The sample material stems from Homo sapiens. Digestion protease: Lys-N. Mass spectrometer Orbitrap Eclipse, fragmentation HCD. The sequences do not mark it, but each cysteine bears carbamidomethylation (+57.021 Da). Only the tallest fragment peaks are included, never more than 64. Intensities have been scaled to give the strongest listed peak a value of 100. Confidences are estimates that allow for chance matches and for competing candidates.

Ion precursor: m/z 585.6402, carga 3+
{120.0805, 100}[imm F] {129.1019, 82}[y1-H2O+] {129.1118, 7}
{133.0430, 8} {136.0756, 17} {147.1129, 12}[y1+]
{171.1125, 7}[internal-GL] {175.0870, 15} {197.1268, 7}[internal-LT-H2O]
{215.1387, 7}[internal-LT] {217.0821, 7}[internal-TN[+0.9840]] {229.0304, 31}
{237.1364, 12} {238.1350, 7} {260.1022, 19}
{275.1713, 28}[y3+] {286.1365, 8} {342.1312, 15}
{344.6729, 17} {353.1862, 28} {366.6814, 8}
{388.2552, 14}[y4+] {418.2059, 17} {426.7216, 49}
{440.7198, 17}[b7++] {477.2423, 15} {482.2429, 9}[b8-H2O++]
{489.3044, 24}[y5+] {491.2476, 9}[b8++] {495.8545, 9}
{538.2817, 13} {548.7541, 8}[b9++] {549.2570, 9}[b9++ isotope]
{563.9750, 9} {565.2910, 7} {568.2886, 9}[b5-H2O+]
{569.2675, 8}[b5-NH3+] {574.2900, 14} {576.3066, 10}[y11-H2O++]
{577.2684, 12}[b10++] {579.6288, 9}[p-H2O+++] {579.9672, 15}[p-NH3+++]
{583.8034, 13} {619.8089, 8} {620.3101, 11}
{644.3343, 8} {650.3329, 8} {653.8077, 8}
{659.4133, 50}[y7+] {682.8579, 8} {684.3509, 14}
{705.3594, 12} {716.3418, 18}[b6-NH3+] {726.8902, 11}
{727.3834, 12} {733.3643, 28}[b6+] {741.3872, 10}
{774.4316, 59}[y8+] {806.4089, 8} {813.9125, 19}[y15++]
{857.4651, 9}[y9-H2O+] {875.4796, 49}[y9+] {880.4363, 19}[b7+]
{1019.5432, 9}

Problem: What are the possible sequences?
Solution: KDREGFFTN[+0.9840]GLTLGAK
Match confidence: confident
Could also be: none

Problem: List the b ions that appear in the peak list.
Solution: b6, b7, b8, b9 and b10.

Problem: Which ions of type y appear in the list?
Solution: y1, y3, y4, y5, y7, y8, y9 and y15.

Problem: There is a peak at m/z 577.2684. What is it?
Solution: The peak at m/z 577.2684 comes from b10++, that is, the first 10 residues (KDREGFFTNG), charge 2+.

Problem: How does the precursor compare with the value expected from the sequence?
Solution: Error in ppm: -0.6 (calculated m/z 585.6406).